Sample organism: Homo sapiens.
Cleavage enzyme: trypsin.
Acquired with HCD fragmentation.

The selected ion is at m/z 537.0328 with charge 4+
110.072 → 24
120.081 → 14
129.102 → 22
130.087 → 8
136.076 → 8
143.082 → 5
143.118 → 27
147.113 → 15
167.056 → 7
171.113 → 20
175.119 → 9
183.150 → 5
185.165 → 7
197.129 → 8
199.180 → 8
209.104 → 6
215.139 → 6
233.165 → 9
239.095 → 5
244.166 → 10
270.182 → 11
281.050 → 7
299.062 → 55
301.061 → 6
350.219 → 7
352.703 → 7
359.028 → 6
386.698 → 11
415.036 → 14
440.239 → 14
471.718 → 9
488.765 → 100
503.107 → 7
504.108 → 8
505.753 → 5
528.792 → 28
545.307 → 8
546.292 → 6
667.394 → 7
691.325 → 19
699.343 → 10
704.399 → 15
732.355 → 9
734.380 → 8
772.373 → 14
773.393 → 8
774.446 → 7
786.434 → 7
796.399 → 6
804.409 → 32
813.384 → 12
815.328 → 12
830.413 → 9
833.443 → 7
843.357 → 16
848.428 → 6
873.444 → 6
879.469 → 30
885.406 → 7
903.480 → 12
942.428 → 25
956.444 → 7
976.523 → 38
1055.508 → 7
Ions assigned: y1 147.113 | y6 667.394 | y8 879.469 | y8^2 440.239 | y9 976.523 | y9^2 488.765 | y10^2 545.307 | b2 171.113 | b6 699.343 | b7 813.384 | b8 942.428 | b8^2 471.718 | b9 1055.508 | y1-H2O 129.102 | y1-NH3 130.087 | a2 143.118 | H immonium 110.072
Possible peptides:
  VANREENEILPPDHLNGVK picked at isotope +1, fairly high, 90%
Elemental formula: C92H150N28O31 | Backbone bonds with an ion: 9 of 18 | Protein match: 45 kDa calcium-binding protein (SDF4, Q9BRK5) | Position in protein: 48-66 | Organism: Homo sapiens | Precursor neutral mass: 2144.102 Da (M+1 peak) | Order not shown by the fragments: V1-A2, N3-E6, P12-D13, H14-V18